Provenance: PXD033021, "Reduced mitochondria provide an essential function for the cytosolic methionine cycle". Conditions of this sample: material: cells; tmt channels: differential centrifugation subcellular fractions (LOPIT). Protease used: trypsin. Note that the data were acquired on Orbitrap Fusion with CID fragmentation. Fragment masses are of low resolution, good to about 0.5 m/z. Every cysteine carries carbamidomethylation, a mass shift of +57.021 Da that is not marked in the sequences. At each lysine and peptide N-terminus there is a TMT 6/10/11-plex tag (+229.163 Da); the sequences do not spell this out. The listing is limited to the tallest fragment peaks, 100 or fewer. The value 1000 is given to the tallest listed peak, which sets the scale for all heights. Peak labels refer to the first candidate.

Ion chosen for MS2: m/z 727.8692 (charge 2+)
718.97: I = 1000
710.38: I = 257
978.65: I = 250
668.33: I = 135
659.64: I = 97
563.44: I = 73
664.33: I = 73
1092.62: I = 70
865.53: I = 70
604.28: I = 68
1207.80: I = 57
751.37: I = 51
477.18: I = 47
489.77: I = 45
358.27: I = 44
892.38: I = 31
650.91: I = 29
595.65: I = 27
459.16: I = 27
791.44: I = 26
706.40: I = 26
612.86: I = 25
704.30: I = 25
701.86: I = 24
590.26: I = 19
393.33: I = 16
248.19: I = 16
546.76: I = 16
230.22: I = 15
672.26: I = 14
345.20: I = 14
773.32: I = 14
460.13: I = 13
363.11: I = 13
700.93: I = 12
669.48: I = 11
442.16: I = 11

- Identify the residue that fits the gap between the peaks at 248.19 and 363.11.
  The gap comes to 114.92. The residue that fits is aspartate (D), residue mass 115.03.

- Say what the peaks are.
  248.19 -> y2, 363.11 -> y3, 477.18 -> y4, 704.30 -> y6, 791.44 -> y7, 892.38 -> y8, 563.44 -> b3, 664.33 -> b4, 751.37 -> b5, 865.53 -> b6, 978.65 -> b7, 1092.62 -> b8, 1207.80 -> b9, 459.16 -> y4-H2O, 718.97 -> prec-H2O^2+

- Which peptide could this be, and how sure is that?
  YGLTSNINDQT (very strong, 99%)

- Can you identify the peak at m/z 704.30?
  m/z 704.30, ion y6, the last 6 residues (NINDQT), charge 1+.

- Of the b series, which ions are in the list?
  b3, b4, b5, b6, b7, b8 and b9.